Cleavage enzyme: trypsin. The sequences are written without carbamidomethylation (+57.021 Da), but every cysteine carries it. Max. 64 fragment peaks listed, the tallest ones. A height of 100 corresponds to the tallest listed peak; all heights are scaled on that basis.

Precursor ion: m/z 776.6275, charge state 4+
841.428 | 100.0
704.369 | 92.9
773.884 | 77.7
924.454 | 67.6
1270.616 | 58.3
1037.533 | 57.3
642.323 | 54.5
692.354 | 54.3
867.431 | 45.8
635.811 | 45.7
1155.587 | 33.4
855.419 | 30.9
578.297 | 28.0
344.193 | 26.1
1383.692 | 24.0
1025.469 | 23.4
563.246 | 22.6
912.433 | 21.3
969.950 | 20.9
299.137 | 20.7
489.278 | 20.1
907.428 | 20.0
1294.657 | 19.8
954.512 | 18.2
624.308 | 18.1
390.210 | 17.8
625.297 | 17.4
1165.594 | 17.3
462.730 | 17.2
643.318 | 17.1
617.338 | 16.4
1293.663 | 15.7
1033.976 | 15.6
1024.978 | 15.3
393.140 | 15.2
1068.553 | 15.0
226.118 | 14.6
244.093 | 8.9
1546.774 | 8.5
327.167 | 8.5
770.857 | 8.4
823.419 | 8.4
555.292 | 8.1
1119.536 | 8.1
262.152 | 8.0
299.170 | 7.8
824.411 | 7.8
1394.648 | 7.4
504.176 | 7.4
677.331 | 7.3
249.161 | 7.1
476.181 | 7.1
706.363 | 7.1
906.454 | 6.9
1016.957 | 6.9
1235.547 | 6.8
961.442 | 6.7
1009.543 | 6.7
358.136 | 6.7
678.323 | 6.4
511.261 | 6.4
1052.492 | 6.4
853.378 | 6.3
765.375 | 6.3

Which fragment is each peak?
226.118 = int(PQ), 244.093 = int(QD), 262.152 = y2, 299.137 = int(PNS), 299.170 = int(QGI), 327.167 = b3-NH3, 344.193 = b3, 358.136 = int(QDN), 390.210 = y3, 393.140 = int(DNY), 462.730 = b9 2+, 489.278 = y4, 555.292 = b5, 578.297 = y10 2+, 617.338 = y5, 624.308 = b6-H2O, 625.297 = b6-NH3, 635.811 = y11 2+, 642.323 = b6, 692.354 = y12 2+, 704.369 = y6, 765.375 = y13-NH3 2+, 770.857 = b14-NH3 2+, 773.884 = y13 2+, 823.419 = y7-H2O, 824.411 = y7-NH3, 841.428 = y7, 855.419 = y14 2+, 867.431 = b8, 907.428 = b9-NH3, 912.433 = y15 2+, 924.454 = b9, 954.512 = y8, 961.442 = y16-NH3 2+, 969.950 = y16 2+, 1009.543 = a10, 1024.978 = y17-H2O 2+, 1025.469 = y17-NH3 2+, 1033.976 = y17 2+, 1037.533 = b10, 1068.553 = y9, 1155.587 = y10, 1165.594 = b11, 1270.616 = y11, 1383.692 = y12, 1546.774 = y13

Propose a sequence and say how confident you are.
KTNPNSPQGIQDNYYIDSNIHSQVQSR (confident, 99%)

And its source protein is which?
Outer membrane protein (C2842_00145, A0AAC8MZ80, Helicobacter pylori), residues 487 to 513; it is shared, with other genes numbering 33.

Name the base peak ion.
The ion at m/z 841.428 is y7, corresponding to the last 7 residues (HSQVQSR), charge 1+.

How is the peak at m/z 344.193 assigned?
It is b3 at m/z 344.193: the first 3 residues (KTN), charge 1+.